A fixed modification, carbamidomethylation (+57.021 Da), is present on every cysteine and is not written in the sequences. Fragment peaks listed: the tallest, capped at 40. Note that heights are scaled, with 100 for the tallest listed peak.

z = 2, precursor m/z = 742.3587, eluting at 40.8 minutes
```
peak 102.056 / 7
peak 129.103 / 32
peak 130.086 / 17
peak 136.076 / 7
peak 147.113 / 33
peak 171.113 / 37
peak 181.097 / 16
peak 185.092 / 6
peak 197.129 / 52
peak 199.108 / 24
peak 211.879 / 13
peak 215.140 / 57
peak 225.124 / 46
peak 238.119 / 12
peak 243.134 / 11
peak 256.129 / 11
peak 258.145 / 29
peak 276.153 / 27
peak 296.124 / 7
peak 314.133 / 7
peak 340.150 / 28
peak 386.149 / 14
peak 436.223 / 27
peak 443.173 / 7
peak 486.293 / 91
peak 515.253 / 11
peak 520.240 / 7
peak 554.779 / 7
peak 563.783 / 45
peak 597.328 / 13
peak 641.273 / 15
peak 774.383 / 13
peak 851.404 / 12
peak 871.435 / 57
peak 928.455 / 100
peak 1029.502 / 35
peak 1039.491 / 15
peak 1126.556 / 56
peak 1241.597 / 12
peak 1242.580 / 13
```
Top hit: ELDPTGPCQPIEK
Certainty: 99%
PTMs: only the fixed ones
Mass error: +0.3 ppm
Intensity explained: 88%
Backbone bonds with an ion: 9 of 12
Observed mass: 1482.703 Da
Stretches of unproven order: E1-L2, C8-Q9, P10-I11
Annotation:
102.06: a1
129.10: y1-H2O
130.09: y1-NH3
147.11: y1
171.11: internal-PT-CO
181.10: internal-PT-H2O
199.11: internal-PT
215.14: a2
225.12: b2-H2O
238.12: internal-PTG-H2O
243.13: b2
256.13: internal-PTG
258.15: y2-H2O
276.15: y2
296.12: internal-DPT-H2O
314.13: internal-DPT
340.15: b3-H2O
386.15: internal-PCQ
436.22: y7^2+
443.17: internal-GPCQ
486.29: y4
515.25: y9^2+
554.78: y10-H2O^2+
563.78: y10^2+
597.33: y5-NH3
641.27: internal-PTGPCQ
774.38: y6
871.44: y7
928.46: y8
1029.50: y9
1126.56: y10
1241.60: y11

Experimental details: The sample material stems from Clostridioides difficile 630. Sample details: strain: 630; material: spores; extract: total spore proteins, urea 8 M. For digestion, trypsin was used. The instrument was Q Exactive HF, and the fragmentation method was HCD.